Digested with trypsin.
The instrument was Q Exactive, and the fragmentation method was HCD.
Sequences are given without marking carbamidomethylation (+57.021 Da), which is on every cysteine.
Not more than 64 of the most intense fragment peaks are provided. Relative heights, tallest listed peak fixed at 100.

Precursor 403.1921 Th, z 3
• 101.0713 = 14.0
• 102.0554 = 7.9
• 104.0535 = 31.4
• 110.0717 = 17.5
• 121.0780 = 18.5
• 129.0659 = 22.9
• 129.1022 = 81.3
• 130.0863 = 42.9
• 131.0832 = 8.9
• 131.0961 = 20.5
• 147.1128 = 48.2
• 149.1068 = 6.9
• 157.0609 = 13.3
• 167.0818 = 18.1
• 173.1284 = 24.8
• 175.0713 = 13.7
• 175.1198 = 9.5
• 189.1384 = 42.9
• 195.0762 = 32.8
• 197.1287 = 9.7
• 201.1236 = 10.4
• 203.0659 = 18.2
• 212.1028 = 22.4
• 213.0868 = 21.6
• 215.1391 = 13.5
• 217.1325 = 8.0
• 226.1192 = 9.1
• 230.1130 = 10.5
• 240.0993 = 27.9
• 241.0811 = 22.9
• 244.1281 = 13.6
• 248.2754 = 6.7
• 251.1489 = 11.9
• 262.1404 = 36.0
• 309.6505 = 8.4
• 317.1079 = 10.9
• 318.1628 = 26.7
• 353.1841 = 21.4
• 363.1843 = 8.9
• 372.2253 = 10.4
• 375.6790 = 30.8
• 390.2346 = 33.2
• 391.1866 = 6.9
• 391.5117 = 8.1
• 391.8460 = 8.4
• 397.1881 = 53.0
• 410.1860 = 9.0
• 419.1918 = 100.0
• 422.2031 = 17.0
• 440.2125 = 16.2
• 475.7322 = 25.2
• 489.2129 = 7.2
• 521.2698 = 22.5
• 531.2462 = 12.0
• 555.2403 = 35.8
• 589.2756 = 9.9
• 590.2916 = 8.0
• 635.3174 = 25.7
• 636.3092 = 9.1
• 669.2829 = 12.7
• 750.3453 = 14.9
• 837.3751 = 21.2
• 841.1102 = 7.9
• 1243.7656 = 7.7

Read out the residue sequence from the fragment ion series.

Precursor (3+) at m/z 403.1921: neutral mass 1206.554 Da.

Take water plus a proton (19.018) as the start and read the y series from the C-terminus:
y1 147.1128: +128.0950 = K
y2 262.1404: +115.0276 = D
y3 390.2346: +128.0942 = K
y4 521.2698: +131.0352 = M
y5 635.3174: +114.0476 = N
y6 750.3453: +115.0279 = D
y7 837.3751: +87.0298 = S
Final y -> MH+: 370.19 = an unresolved gap

These steps get as far as [370.19 Da]SDNMKDK, leaving the gaps open.

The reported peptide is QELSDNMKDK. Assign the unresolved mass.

Gap 370.19 -> QEL (370.185)
Peptide mass: 1206.555 Da (calculated).

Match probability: 99%
Identified fragments: a1 101.07, Imm-E 102.06, Imm-M 104.05, y1-H2O 129.10, y1-NH3 130.09, y1 147.11, internal-LS-CO 173.13, internal-SD-CO 175.07, internal-LS 201.12, internal-SD 203.07, a2 230.11, b2-H2O 240.10, b2-NH3 241.08, y2-H2O 244.13, y2 262.14, y5-NH3^2 309.65, internal-SDN 317.11, y5^2 318.16, b3-H2O 353.18, y3-H2O 372.23, y6^2 375.68, y3 390.23, precursor-H2O^3 397.19, y7-H2O^2 410.19, y7^2 419.19, b4-H2O 440.21, y8^2 475.73, internal-DNMK 489.21, y4 521.27, y9-H2O^2 531.25, b5-H2O 555.24, y5 635.32, b6-H2O 669.28, y6 750.35, y7 837.38